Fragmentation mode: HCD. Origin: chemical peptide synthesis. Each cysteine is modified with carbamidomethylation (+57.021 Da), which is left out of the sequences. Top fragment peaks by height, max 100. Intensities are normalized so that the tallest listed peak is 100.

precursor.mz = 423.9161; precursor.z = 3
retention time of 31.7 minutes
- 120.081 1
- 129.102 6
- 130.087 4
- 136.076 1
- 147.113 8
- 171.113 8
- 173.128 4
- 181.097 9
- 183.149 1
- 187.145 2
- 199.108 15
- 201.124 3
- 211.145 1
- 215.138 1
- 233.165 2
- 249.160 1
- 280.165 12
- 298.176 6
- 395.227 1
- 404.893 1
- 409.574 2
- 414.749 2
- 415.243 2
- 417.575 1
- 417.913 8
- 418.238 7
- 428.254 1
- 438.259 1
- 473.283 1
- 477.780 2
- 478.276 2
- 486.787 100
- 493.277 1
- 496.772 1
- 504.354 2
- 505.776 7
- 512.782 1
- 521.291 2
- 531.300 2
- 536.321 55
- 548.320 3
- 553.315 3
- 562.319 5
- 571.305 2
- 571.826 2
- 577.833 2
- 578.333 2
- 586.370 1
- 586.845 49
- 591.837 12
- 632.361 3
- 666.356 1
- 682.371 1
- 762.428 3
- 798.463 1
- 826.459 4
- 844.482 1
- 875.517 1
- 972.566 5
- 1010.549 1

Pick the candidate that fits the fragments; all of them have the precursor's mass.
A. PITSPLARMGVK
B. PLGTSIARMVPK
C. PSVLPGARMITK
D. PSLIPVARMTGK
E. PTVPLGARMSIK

Candidate E: PTVPLGARMSIK. b and y ions with a match: 5 for A, 4 for B, 3 for C, 7 for D and 14 for E.

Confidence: near certain, 99%
Marked peaks:
mz,ion
486.787,y9 2+
536.321,y10 2+
586.845,y11 2+
199.108,b2
280.165,b3-H2O
181.097,b2-H2O
171.113,a2
417.913,precursor-H2O 3+
147.113,y1
505.776,b10 2+
418.238,precursor-NH3 3+
129.102,y1-H2O
298.176,b3
972.566,y9
562.319,b11 2+
130.087,y1-NH3
173.128,int TV-CO
762.428,y7
553.315,b11-H2O 2+
201.124,int TV
578.333,y11-NH3 2+
477.780,y9-H2O 2+
875.517,y8
183.149,int PL-CO
438.259,y8 2+
496.772,b10-H2O 2+
1010.549,b10
395.227,b4
211.145,int PL